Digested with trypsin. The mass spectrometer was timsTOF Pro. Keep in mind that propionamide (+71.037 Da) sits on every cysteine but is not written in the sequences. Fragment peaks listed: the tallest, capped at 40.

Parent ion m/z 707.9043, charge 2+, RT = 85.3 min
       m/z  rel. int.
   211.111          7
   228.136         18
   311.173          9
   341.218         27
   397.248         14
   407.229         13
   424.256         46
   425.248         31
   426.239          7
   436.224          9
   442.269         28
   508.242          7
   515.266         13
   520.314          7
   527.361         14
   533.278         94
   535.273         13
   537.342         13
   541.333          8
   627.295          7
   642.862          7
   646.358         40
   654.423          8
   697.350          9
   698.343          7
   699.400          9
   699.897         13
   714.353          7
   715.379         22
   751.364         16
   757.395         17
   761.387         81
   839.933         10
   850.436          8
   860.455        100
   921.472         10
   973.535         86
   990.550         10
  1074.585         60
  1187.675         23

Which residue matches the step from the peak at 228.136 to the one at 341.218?
Peak-to-peak difference 113.082; matches leucine or isoleucine (L/I), residue mass 113.084.

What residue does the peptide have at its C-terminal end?
Lysine, K.

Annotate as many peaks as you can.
{"211.111": "b2-17", "228.136": "b2", "341.218": "b3", "424.256": "b4-18", "436.224": "y4", "442.269": "b4", "515.266": "y5-18", "533.278": "y5", "537.342": "b5-18", "646.358": "y6", "654.423": "b6", "699.400": "precursor-17^2", "699.897": "precursor-17^2 13C", "761.387": "y7", "860.455": "y8", "973.535": "y9", "1074.585": "y10", "1187.675": "y11"}

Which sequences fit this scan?
LNLTLVDLPGMTK [0.99]

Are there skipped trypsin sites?
Missed sites: 0.

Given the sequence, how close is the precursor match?
The calculated m/z is 707.9023, so the error is +2.8 ppm.

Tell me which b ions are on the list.
b2, b3, b4 and b6.